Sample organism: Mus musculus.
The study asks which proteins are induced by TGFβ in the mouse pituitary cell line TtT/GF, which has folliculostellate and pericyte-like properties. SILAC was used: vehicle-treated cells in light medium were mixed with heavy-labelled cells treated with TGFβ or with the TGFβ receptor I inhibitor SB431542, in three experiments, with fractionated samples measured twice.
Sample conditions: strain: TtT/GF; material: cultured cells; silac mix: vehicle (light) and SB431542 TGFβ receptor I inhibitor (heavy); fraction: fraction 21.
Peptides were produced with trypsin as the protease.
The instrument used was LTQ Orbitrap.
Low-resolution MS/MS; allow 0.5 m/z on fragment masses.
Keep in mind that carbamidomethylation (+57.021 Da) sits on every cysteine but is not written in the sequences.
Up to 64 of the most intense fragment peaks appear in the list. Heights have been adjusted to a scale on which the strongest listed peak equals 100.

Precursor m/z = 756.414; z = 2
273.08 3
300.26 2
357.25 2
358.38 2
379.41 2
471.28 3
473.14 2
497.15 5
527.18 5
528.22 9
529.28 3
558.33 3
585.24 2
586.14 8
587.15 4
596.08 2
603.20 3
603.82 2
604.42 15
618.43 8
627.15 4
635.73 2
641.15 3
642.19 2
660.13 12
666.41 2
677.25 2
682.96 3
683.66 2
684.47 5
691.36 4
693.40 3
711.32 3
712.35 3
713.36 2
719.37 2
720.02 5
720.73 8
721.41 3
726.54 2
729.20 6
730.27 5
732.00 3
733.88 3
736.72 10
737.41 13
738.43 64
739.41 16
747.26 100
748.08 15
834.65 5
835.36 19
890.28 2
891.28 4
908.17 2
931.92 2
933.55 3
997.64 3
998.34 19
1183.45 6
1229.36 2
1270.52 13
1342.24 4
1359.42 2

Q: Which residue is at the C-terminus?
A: Lysine, K.

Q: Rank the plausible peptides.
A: {"QISGQYSGSPQLLK[Label:13C(6)]": "99%"}

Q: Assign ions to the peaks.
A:
497.15 → b5-NH3+
586.14 → y5-H2O+
604.42 → y5+
635.73 → y12++
660.13 → b6-NH3+
677.25 → b6+
691.36 → y6+
747.26 → p-H2O++
835.36 → y8+
890.28 → b9-H2O+
891.28 → b9-NH3+
908.17 → b9+
998.34 → y9+
1183.45 → y11+
1229.36 → b12-NH3+
1270.52 → y12+
1359.42 → b13+

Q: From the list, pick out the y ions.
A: y5, y6, y8, y9, y11 and y12.

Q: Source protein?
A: Dedicator of cytokinesis protein 7 (Dock7, Q8R1A4), residues 22 to 35.

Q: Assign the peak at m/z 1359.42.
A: mz=1359.42; ion=b13+; description=the first 13 residues (QISGQYSGSPQLL), charge 1+